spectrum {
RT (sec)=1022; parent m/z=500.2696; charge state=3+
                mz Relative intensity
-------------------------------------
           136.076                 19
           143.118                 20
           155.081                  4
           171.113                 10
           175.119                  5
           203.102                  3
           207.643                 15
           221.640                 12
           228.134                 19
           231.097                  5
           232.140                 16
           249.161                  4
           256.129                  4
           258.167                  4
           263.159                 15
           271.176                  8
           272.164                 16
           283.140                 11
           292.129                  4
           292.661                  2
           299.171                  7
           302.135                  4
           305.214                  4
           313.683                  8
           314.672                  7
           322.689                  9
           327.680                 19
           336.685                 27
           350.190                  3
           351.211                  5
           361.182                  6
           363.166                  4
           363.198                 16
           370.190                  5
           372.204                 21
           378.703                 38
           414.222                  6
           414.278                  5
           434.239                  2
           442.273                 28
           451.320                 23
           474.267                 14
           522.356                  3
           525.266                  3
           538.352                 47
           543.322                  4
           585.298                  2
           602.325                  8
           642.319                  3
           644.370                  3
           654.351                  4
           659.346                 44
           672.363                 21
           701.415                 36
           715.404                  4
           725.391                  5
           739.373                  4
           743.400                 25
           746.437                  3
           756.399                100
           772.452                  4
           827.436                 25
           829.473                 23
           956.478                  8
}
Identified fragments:
- y_1 +R, 175.119
- y_2 +G, 232.140
- y_3 +E, 361.182
- y_4 +L, 474.267
- y_5 +Q, 602.325
- y_6 +G, 659.346
- y_7 +P, 756.399
- y_7++, 378.703
- y_8 +A, 827.436
- y_8++, 414.222
- y_9 +E, 956.478
- b_1 +[TMTpro]-H, 442.273
- b_1++, 221.640
- b_2 +T, 543.322
- b_2++, 272.164
- b_3 +E, 672.363
- b_3++, 336.685
- b_4 +A, 743.400
- b_4++, 372.204
- y_5-NH3, 585.298
- y_5-H2O++, 292.661
- y_6-NH3, 642.319
- y_7-NH3, 739.373
- y_7-NH3++, 370.190
- b_2-H2O++, 263.159
- b_3-H2O, 654.351
- b_3-H2O++, 327.680
- b_4-H2O, 725.391
- b_4-H2O++, 363.198
- a_1, 414.278
- a_3, 644.370
- a_4, 715.404
- PG internal, 155.081
- TE-CO internal, 203.102
- TE internal, 231.097
- PGQ internal, 283.140
- GQL internal, 299.171
- TEA internal, 302.135
- PGQLE internal, 525.266
- whole tag, 305.214
Candidates, best first:
1. [TMTpro]-HTEAPGQLEGR (99%)
Chemical formula: C57[13C]7H104N18[15N]2O21; Calculated monoisotopic mass: 1497.7860 Da; Precursor mass error: +0.6 ppm; Intensity explained: 66%; Cleavages seen: 10 of 10; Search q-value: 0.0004; Source protein: Phosphatidylinositol polyphosphate 5-phosphatase type IV (Inpp5e, Q9JII1); Organism: Mus musculus; Measured neutral mass: 1497.787 Da; Stretches of unproven order: none

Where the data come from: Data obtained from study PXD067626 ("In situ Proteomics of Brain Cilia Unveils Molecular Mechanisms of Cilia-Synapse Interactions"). The biological source of the sample is Mus musculus. Sample details: extract: streptavidin-enriched biotinylated proteins; fraction: fraction 2. Protein digestion was performed with trypsin. Fragmentation mode: HCD.